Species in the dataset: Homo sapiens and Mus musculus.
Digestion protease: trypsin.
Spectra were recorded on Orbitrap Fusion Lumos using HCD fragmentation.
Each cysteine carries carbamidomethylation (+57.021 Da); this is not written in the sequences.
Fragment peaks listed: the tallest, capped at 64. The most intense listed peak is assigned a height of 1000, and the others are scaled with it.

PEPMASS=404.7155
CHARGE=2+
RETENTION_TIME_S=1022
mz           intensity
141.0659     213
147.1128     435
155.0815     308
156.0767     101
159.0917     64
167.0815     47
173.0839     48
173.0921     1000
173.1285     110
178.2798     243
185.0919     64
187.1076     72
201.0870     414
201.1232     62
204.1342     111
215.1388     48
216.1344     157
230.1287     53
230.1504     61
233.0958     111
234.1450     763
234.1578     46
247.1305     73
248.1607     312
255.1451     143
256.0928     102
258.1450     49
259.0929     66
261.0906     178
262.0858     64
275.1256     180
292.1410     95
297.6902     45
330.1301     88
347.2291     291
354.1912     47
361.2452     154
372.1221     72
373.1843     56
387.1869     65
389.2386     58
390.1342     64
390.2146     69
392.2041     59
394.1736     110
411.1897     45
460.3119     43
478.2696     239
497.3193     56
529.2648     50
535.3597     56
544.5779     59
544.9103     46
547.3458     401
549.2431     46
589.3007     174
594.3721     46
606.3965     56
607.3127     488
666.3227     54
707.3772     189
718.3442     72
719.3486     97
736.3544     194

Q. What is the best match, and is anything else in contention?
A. TCSVLTK - secure, 99%

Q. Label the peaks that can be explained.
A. 147.1128 -> y1; 248.1607 -> y2; 361.2452 -> y3; 460.3119 -> y4; 547.3458 -> y5; 707.3772 -> y6; 354.1912 -> y6 2+; 262.0858 -> b2; 230.1504 -> y2-H2O

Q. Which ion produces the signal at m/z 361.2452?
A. That's y3 at m/z 361.2452, in other words the last 3 residues (LTK), charge 1+.

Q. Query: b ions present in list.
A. b2.

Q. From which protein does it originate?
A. Zinc finger protein 195 (ZNF195, O14628, Homo sapiens), residues 311 to 317.